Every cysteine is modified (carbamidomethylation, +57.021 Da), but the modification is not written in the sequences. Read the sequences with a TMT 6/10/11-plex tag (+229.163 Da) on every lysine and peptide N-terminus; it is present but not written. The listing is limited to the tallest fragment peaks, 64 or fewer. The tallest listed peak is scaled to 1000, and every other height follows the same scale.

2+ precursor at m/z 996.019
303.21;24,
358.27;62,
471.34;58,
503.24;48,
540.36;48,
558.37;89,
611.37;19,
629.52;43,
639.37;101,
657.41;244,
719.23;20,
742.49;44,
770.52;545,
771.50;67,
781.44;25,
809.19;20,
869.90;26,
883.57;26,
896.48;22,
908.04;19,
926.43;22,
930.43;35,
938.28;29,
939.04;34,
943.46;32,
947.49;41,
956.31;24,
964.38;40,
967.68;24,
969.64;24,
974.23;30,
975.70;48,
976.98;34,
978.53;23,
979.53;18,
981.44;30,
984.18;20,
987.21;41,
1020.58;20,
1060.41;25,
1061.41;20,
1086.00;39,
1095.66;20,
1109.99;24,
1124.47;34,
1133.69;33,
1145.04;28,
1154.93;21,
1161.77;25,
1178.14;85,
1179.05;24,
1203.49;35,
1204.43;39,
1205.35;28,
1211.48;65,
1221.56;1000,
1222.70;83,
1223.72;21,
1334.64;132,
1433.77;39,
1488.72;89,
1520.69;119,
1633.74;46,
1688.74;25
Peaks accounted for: y2 303.21, b1 358.27, b2 471.34, y4 503.24, b3-H2O 540.36, b3 558.37, a4 629.52, b4-H2O 639.37, b4 657.41, a5 742.49, b5 770.52, b5 M+1 771.50, y7 896.48, b7-NH3 947.49, precursor-H2O++ 987.21, b8 1095.66, y9 1124.47, y10-H2O 1203.49, y10-NH3 1204.43, y10-NH3 M+1 1205.35, y10 1221.56, y10 M+1 1222.70, y11 1334.64, y12 1433.77, b11 1488.72, y13 1520.69, y14 1633.74, b13 1688.74
Peptide call: QLSVIPPMMFDAEQR (0.99)
Modified residues: only the fixed ones
Elemental formula: C85[13C]4H144N21[15N]O25S2
Taxon: Homo sapiens
Observed mass: 1990.023 Da
Residues the ladder does not order: P7-M8, M9-D11, A12-E13, Q14-R15

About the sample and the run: The sample under study is from Homo sapiens. Sample details: fraction: 17. The peptides result from digestion with trypsin. Note that the data were acquired on Orbitrap Fusion Lumos with CID fragmentation. Fragment masses are of low resolution, good to about 0.5 m/z.